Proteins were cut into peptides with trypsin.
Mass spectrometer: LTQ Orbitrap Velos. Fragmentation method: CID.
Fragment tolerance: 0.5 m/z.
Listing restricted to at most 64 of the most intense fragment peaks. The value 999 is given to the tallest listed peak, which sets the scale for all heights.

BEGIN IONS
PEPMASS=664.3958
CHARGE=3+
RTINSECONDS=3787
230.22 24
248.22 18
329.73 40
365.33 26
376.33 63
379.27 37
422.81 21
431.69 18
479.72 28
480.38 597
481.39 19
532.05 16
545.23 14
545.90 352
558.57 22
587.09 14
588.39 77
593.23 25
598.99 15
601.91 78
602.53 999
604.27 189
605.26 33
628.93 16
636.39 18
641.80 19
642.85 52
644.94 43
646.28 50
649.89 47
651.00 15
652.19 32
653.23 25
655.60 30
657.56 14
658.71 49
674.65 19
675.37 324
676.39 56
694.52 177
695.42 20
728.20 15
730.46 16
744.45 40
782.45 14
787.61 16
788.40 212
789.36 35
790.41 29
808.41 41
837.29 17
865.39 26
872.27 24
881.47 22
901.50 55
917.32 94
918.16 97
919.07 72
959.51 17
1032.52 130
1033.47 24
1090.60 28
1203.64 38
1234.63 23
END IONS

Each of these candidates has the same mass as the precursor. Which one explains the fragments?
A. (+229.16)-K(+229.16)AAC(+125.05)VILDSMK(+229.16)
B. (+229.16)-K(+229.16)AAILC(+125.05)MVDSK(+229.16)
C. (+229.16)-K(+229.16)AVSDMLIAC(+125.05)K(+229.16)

The answer is (+229.16)-K(+229.16)AVSDMLIAC(+125.05)K(+229.16), option C. Totals of matched b and y ions: 8 for A, 7 for B and 20 for C.

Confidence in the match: very strong
Matched peaks: b2²⁺ at 329.73 | y1 at 376.33 | b3²⁺ at 379.27 | b4²⁺ at 422.81 | b5²⁺ at 480.38 | b6²⁺ at 545.90 | b7²⁺ at 602.53 | y2 at 604.27 | y2 13C at 605.26 | b8-H2O²⁺ at 649.89 | y3 at 675.37 | y3 13C at 676.39 | b9²⁺ at 694.52 | y4 at 788.40 | y4 13C at 789.36 | b10²⁺ at 808.41 | y5 at 901.50 | b5 at 959.51 | y6 at 1032.52 | y6 13C at 1033.47 | b6 at 1090.60 | b7 at 1203.64 | y8 at 1234.63